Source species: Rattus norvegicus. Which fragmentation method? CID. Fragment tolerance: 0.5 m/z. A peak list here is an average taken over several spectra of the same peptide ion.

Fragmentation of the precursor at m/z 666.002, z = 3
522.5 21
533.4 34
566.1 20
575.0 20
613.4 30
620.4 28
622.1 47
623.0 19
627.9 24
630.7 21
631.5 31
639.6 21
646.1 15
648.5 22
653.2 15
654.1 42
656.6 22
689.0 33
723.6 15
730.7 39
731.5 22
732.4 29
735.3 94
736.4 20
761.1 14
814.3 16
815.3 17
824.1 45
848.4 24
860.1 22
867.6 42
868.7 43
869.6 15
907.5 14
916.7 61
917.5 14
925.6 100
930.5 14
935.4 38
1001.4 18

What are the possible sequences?
TKGDNTISLMSIDSGSEIK
Confidence: 0.99

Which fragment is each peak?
{"y5": 533.4, "y6 +S": 620.4, "y7 +D": 735.3, "y8 +I": 848.4, "y9 +S": 935.4, "b9": 930.5, "b11++ +MS": 575.0, "b12++ +I": 631.5, "b13++ +D": 689.0, "b15++ +SG": 761.1, "b17++ +SE": 868.7, "b18++ +I": 925.6, "b10-H2O++": 522.5, "b14-H2O++": 723.6, "b17-H2O++": 860.1, "y7 isotope": 736.4}

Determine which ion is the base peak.
m/z 925.6 is identified as b18++, representing the first 18 residues (TKGDNTISLMSIDSGSEI), charge 2+.

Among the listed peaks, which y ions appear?
y5, y6, y7, y8 and y9.

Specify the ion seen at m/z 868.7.
The ion b17++ accounts for m/z 868.7: the first 17 residues (TKGDNTISLMSIDSGSE), charge 2+.